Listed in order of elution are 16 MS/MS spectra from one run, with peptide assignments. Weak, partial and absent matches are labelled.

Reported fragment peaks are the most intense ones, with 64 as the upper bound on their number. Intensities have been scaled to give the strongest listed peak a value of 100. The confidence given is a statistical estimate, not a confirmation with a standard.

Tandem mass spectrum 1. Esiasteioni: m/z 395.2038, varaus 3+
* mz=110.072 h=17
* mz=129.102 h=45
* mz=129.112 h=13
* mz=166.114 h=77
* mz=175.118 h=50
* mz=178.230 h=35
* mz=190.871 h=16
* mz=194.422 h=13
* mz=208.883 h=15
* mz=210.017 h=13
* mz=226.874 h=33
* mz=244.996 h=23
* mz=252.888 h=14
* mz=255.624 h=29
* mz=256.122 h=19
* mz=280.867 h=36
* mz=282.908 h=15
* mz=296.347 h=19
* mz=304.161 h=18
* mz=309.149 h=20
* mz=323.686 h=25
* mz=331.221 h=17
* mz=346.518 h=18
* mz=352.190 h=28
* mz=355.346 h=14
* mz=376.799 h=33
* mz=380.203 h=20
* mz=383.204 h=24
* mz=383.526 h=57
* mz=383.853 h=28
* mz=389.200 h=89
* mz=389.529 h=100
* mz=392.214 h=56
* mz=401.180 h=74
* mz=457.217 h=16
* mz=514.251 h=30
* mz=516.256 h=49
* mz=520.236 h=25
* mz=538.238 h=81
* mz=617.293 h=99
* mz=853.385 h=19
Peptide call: ERDHISDRR
Assignment confidence: 90%
Elemental formula: C46H78N20O17; Taxon: Mus musculus
What each peak is: 110.072: Imm-H, 129.112: Imm-R, 166.114: y2^2, 175.118: y1, 323.686: y5^2, 331.221: y2, 352.190: y8^3, 389.200: p-H2O^3, 389.529: p-NH3^3, 392.214: y6^2, 401.180: b3, 516.256: y4-NH3, 538.238: b4, 853.385: b7

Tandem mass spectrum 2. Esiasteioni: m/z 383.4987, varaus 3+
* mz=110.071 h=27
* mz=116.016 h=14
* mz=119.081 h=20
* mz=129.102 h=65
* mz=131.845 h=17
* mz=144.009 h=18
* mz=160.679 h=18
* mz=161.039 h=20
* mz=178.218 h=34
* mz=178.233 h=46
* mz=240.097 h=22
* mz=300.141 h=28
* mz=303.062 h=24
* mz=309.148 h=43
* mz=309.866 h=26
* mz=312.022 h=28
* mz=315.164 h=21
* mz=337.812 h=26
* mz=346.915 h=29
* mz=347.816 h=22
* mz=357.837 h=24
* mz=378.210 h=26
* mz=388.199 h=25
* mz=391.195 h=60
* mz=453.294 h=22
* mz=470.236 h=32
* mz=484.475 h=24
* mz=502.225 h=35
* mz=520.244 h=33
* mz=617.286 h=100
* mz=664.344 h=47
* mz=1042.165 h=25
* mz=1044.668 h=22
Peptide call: no confident match

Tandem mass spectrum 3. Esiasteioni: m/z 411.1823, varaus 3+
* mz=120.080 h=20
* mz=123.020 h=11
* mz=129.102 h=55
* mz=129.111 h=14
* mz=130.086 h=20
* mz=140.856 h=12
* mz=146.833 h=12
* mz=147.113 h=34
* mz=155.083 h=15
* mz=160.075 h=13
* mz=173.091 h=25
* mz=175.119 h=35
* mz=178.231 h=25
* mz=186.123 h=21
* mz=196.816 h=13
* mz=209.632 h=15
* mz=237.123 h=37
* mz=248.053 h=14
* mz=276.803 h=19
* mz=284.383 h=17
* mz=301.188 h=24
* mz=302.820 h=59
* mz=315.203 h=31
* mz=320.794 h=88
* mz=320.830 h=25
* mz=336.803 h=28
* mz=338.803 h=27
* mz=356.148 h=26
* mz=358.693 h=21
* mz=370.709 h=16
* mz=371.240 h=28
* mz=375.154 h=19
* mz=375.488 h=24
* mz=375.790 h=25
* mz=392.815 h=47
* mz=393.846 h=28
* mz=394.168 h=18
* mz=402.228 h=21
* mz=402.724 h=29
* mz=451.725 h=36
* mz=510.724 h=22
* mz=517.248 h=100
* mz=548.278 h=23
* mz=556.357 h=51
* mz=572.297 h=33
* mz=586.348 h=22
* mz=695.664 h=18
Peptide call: unknown

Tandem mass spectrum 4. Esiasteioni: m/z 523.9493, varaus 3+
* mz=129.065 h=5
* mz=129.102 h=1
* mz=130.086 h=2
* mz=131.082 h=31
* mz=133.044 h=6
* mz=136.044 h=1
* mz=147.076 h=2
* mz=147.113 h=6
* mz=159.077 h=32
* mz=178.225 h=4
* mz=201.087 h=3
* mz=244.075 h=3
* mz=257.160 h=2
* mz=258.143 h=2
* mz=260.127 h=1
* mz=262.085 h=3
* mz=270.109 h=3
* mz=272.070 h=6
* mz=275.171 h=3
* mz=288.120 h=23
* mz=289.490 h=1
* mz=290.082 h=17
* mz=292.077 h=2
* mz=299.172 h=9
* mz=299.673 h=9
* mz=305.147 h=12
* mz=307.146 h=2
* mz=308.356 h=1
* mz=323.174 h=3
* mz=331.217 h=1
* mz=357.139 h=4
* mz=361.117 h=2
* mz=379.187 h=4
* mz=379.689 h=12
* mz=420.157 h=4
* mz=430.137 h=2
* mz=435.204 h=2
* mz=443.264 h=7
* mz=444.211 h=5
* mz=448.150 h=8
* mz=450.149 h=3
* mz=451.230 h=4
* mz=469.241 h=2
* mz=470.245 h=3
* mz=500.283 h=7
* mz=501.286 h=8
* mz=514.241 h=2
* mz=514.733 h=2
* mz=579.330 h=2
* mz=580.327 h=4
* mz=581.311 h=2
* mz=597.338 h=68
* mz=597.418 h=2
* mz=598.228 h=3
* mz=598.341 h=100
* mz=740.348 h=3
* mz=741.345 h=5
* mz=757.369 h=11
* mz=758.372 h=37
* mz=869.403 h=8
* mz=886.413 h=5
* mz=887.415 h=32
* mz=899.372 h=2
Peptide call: no reliable match
Seems to contain ions of: SAEC[Carbamidomethyl]PGPAQK, charge 2, m/z 522.74; its peaks: 147.113: y1, 159.077: b2, 275.171: y2, 288.120: b3, 443.264: y4, 448.150: b4, 500.283: y5, 597.338: y6, 757.369: y7, 886.413: y8

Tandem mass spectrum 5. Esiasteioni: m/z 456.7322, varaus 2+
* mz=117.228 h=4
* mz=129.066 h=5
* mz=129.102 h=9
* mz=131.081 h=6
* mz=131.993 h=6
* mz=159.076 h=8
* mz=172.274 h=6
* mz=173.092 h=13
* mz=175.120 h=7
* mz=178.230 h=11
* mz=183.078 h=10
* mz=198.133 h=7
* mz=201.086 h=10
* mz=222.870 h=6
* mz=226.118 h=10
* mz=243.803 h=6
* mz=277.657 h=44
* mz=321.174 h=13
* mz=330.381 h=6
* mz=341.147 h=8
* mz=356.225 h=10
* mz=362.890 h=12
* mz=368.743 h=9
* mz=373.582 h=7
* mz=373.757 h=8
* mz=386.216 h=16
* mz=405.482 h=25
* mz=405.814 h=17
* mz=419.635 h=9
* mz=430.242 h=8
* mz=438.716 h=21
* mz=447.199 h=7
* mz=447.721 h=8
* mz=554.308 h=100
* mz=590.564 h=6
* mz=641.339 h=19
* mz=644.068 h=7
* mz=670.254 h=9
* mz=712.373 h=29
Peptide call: AEASPQPGR
Assignment confidence: 95%
Elemental formula: C37H61N13O14; Taxon: Mus musculus
What each peak is: 131.081: internal AS-CO, 159.076: internal AS, 173.092: a2, 175.120: y1, 183.078: b2-H2O, 201.086: b2, 226.118: internal PQ, 277.657: y5^2, 321.174: y6^2, 341.147: b4-H2O, 554.308: y5, 641.339: y6, 712.373: y7

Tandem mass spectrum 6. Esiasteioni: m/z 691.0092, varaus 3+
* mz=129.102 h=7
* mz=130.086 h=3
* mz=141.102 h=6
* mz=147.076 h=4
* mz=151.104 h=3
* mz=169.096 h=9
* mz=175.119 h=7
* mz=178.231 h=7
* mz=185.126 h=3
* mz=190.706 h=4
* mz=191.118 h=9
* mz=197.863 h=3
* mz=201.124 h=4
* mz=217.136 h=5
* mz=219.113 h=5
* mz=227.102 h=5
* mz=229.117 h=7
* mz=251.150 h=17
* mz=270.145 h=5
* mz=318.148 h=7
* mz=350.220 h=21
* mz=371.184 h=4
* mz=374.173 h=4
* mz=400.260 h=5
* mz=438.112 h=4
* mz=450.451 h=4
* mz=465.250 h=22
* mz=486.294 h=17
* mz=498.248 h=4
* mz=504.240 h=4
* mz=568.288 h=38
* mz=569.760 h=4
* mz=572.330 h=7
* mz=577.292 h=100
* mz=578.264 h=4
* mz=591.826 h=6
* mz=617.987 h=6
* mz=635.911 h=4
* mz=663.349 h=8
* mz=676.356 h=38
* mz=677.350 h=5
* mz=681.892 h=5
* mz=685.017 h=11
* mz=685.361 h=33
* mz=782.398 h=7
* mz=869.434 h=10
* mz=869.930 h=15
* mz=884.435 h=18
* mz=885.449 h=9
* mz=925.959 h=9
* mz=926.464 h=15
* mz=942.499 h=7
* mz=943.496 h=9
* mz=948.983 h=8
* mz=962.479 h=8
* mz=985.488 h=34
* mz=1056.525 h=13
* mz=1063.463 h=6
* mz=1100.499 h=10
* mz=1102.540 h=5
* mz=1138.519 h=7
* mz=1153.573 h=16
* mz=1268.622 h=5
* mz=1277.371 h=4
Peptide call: no reliable match

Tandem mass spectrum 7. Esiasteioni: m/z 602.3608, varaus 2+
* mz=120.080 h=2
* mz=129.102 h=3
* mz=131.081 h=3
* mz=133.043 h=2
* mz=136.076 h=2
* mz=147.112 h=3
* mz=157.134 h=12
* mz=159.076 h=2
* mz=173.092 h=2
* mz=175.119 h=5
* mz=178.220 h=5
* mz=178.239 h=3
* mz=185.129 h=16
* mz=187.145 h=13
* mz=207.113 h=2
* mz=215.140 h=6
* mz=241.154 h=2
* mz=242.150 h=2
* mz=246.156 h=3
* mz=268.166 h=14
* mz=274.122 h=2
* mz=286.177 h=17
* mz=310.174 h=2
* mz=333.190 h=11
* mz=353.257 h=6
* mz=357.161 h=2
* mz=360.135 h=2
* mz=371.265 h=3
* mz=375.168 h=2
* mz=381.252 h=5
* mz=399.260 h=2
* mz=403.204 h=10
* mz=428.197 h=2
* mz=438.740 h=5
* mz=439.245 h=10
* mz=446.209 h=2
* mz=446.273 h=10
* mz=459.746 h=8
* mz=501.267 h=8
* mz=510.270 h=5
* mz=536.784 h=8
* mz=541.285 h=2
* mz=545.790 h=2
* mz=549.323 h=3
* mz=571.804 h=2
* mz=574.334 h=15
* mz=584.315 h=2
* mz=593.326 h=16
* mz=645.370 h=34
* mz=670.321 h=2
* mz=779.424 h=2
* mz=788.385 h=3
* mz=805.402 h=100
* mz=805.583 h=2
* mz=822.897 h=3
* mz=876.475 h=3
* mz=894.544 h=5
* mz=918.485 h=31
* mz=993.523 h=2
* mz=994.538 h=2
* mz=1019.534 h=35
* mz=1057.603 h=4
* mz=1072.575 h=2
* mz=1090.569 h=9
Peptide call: not identified
Seems to contain ions of: LATLC[Carbamidomethyl]AQLSAR, charge 2, m/z 602.33; its peaks: 175.119: y1, 185.129: b2, 246.156: y2, 286.177: b3, 333.190: y3, 399.260: b4, 446.273: y4, 574.334: y5, 645.370: y6, 805.402: y7, 918.485: y8, 1019.534: y9, 1090.569: y10

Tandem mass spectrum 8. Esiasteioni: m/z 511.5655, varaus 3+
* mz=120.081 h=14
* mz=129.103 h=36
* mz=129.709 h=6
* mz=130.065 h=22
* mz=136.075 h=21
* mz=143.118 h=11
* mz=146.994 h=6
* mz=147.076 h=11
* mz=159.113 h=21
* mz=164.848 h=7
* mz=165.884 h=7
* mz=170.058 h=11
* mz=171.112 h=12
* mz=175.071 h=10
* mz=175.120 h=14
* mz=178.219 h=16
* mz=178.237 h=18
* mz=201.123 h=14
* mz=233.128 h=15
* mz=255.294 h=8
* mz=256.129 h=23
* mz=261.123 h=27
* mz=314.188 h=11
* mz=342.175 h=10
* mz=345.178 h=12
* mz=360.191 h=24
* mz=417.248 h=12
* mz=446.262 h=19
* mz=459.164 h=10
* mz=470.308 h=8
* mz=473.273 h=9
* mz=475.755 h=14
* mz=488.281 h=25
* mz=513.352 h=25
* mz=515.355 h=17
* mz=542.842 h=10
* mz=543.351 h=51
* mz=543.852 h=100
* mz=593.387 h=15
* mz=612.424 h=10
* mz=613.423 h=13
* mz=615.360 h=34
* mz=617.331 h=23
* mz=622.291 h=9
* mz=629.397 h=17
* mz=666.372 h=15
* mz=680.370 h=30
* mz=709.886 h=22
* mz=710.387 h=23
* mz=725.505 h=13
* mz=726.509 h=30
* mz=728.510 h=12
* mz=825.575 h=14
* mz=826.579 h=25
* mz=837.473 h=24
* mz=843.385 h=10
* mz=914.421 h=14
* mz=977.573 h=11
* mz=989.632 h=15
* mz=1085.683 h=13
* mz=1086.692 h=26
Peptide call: not identified

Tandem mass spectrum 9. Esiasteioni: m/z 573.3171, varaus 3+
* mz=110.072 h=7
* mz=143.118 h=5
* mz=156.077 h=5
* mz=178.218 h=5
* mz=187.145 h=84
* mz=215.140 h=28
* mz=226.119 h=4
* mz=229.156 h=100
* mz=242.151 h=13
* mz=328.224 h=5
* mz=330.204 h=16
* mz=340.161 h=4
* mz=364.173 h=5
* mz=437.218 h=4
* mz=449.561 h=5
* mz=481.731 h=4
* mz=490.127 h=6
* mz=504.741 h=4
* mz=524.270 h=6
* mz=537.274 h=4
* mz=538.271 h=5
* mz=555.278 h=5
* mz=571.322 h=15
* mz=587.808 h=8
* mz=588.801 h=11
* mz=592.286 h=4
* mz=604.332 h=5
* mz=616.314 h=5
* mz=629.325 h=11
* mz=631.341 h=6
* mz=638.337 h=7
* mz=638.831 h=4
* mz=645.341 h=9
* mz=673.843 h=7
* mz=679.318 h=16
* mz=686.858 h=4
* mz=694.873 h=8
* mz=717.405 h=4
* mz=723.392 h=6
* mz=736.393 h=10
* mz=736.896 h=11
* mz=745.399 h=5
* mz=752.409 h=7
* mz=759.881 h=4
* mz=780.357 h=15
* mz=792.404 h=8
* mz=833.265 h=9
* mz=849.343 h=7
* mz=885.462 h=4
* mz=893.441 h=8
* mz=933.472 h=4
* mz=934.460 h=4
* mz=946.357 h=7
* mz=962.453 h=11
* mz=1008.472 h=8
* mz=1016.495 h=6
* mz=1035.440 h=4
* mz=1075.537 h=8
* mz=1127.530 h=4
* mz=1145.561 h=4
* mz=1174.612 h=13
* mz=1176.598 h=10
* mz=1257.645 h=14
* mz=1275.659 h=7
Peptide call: SKGRLVNVSSM[Oxidation]GGTVPL
Assignment confidence: 30%
What each peak is: 229.156: y2, 328.224: y3, 645.341: b13^2, 686.858: b14-H2O^2, 723.392: y14^2, 736.393: b15-H2O^2, 736.896: b15-H2O^2 M+1, 745.399: b15^2, 1176.598: y12

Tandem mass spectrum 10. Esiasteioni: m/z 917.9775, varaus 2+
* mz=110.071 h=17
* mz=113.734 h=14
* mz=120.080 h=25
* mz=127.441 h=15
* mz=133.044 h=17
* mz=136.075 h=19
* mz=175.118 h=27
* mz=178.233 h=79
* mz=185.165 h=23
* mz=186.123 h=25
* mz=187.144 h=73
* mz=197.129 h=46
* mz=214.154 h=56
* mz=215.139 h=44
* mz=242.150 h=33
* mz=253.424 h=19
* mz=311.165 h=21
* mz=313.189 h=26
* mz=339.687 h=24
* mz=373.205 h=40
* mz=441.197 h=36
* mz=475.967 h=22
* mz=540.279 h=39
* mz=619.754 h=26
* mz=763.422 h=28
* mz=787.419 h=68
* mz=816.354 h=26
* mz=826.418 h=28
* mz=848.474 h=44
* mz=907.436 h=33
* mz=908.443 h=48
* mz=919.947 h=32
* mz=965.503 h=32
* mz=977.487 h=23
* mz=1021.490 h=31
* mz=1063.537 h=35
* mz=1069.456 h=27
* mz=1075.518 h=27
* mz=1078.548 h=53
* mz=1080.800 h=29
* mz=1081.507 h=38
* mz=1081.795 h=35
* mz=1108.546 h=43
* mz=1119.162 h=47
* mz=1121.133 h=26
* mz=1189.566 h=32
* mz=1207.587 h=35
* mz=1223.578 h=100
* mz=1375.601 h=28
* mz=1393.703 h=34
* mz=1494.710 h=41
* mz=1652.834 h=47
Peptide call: ILNTGLDMETLSIC[Carbamidomethyl]VR
Assignment confidence: 90%
Elemental formula: C77H135N21O26S2; Taxon: Mus musculus
What each peak is: 133.044: Imm-C(cam), 175.118: y1, 848.474: y7, 1108.546: y9, 1223.578: y10, 1393.703: y12, 1494.710: y13

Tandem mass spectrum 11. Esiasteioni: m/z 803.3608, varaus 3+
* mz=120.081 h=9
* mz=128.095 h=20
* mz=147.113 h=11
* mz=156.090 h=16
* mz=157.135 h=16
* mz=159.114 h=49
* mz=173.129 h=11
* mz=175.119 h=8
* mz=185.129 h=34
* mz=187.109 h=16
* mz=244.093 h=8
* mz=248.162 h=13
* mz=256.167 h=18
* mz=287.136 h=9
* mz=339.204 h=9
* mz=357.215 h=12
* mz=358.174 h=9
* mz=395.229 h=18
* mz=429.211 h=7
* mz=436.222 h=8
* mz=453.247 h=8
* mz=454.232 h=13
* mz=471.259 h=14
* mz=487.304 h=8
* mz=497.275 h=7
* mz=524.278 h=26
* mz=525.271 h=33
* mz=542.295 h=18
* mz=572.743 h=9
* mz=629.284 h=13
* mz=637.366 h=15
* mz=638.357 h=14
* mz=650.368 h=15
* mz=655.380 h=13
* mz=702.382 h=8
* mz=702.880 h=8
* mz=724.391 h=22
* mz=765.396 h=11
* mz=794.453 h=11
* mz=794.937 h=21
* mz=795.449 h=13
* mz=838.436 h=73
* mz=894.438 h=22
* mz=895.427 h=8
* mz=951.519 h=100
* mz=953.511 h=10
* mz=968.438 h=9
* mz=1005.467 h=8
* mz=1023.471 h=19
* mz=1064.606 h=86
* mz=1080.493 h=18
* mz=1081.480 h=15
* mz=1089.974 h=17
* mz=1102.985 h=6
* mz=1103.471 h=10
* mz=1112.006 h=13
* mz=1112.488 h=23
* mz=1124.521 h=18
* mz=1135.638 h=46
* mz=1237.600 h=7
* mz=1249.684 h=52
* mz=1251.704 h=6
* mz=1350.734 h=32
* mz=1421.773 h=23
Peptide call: unknown

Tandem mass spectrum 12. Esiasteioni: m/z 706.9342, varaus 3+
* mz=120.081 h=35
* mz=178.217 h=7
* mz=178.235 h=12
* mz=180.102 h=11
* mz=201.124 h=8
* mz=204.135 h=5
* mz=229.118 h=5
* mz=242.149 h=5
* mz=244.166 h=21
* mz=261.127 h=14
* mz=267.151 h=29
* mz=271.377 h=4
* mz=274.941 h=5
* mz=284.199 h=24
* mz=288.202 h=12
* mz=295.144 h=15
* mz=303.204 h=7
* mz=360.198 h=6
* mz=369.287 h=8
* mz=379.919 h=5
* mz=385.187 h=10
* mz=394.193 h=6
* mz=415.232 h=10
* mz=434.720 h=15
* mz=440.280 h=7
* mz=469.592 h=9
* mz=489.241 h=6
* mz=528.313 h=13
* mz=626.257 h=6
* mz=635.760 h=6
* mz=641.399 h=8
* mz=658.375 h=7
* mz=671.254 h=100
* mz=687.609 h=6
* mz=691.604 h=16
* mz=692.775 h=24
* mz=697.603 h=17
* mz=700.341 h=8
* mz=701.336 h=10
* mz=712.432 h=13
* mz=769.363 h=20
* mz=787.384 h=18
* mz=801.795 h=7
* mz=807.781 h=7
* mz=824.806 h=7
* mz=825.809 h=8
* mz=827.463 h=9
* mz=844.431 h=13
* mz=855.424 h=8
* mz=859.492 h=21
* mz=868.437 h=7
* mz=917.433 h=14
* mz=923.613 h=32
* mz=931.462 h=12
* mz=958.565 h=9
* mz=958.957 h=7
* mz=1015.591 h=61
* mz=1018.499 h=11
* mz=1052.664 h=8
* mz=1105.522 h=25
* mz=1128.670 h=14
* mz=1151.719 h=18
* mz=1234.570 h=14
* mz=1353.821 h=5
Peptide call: unassigned
Seems to contain ions of: HTFSGVASVESSSGEAFHVGK, charge 3, m/z 707.34; its peaks: 204.135: y2, 303.204: y3, 700.341: b7, 844.431: y8, 931.462: y9, 1018.499: y10, 1105.522: y11, 1234.570: y12

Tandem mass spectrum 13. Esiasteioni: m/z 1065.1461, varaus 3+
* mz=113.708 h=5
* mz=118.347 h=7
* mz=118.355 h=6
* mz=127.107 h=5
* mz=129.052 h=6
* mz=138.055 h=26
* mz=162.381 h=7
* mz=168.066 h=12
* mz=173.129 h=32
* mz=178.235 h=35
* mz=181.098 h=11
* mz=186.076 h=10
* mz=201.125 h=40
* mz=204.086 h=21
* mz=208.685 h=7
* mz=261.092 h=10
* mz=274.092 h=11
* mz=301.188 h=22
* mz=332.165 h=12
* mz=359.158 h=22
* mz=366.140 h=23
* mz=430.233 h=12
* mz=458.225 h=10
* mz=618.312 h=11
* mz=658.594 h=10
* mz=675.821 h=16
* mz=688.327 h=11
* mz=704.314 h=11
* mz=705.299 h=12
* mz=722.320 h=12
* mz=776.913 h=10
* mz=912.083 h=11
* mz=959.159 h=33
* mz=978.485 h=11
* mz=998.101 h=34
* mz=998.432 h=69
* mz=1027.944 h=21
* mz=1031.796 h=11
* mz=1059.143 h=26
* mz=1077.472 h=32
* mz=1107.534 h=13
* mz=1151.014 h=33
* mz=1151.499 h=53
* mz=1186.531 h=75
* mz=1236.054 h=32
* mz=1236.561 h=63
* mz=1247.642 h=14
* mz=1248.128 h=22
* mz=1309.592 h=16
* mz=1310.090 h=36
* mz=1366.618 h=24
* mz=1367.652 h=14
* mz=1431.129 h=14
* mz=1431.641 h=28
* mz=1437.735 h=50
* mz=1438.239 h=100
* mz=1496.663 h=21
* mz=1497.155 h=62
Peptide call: not identified

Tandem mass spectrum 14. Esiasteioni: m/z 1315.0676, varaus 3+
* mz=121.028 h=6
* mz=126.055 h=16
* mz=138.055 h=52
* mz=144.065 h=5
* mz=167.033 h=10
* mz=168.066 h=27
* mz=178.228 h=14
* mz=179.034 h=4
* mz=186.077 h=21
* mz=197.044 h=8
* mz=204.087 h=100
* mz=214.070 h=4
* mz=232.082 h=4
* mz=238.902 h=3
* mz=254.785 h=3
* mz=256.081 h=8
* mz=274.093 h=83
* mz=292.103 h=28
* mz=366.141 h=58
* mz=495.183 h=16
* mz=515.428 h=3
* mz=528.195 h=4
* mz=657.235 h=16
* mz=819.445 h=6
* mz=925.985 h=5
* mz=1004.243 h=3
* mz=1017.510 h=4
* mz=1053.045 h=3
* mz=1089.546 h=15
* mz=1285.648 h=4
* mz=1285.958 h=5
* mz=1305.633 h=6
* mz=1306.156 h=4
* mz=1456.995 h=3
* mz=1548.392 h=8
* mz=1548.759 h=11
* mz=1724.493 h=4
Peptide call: no peptide assigned

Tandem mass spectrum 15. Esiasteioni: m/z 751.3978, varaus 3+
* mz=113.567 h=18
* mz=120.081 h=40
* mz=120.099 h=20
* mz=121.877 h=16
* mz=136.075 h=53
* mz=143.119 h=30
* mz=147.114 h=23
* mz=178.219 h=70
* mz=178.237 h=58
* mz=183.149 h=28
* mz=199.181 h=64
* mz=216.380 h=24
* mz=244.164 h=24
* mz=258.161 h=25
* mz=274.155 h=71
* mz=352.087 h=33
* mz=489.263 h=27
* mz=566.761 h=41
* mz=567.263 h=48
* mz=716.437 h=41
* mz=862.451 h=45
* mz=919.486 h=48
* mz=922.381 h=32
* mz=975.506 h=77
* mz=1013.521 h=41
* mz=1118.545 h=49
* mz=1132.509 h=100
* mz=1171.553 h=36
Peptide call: unidentified

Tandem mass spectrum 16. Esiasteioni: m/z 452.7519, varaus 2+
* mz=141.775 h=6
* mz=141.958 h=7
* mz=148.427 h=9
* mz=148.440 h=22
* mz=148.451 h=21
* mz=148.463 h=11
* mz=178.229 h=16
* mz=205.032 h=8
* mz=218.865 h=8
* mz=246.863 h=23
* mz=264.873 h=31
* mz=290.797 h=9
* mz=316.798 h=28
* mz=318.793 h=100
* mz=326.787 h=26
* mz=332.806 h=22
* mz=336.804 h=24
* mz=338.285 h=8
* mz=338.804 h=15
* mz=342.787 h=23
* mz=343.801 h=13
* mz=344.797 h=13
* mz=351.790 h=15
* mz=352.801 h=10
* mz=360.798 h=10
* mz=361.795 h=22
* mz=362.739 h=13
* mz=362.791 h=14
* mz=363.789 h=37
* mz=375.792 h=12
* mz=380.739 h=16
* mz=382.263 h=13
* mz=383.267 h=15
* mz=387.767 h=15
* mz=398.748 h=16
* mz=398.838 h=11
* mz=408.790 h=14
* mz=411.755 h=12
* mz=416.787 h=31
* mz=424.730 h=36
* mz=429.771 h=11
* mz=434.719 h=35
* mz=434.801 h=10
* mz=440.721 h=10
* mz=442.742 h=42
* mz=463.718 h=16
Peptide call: unidentified

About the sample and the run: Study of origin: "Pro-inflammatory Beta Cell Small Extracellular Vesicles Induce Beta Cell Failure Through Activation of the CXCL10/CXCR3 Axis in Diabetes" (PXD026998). The sample analysed here came from Mus musculus. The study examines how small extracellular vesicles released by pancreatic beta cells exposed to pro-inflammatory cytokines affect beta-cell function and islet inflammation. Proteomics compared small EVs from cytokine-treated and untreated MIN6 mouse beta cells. Recorded for this sample: strain: MIN6; material: small extracellular vesicles from beta cells; treatment: pro-inflammatory cytokines. The proteins had been digested by trypsin. Spectra were recorded on Orbitrap Fusion Lumos using HCD fragmentation.